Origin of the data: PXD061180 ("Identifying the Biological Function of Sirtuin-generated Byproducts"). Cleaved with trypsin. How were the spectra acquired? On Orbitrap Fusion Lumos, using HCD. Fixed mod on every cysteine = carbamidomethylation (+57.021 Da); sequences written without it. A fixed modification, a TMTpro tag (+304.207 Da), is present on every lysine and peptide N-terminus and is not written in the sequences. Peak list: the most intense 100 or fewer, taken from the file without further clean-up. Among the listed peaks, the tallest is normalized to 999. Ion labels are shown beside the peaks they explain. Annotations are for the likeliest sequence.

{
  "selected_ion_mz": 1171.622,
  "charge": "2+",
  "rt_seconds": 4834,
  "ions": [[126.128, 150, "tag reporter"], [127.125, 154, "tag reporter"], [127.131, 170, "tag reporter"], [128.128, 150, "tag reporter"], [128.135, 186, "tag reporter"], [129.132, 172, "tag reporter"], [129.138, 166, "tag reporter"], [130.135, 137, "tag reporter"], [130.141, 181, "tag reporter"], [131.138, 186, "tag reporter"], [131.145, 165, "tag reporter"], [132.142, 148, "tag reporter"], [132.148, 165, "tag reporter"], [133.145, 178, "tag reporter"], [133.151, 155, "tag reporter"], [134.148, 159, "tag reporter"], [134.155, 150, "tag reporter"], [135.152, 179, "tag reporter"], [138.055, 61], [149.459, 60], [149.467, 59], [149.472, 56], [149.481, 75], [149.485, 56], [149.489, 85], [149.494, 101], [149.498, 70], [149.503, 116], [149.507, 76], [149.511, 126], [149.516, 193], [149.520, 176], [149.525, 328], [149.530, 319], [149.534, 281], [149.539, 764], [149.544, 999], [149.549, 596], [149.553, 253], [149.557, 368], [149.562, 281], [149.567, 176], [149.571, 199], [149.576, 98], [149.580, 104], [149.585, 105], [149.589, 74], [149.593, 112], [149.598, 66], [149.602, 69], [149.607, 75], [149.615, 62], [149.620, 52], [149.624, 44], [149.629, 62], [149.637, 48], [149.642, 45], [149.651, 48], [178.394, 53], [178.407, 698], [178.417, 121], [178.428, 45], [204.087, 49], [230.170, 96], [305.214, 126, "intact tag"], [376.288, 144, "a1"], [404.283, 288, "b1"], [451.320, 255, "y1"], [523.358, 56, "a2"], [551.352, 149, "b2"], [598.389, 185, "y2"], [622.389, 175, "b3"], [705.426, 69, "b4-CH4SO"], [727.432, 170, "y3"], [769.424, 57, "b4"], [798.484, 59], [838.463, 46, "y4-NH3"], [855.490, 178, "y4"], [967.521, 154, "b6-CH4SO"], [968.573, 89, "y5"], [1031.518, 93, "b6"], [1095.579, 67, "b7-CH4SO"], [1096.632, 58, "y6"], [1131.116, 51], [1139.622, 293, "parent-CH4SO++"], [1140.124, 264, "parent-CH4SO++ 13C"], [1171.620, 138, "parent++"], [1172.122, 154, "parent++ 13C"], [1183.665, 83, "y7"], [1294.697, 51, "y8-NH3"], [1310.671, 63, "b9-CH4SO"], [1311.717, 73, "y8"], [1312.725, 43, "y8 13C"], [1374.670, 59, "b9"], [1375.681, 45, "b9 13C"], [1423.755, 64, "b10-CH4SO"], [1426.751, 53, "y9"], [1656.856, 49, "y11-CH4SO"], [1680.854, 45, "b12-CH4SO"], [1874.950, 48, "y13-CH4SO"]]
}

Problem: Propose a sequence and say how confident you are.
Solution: {"VFAM[+15.9949]FDQSQIQEFK": "99%"}

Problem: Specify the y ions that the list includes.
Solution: y1, y2, y3, y4, y5, y6, y7, y8 and y9.

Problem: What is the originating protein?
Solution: Myosin regulatory light polypeptide 9 (MYL9, P24844), residues 22 to 35 (other genes whose proteins hold it: 2).

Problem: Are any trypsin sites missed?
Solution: Missed sites: 0.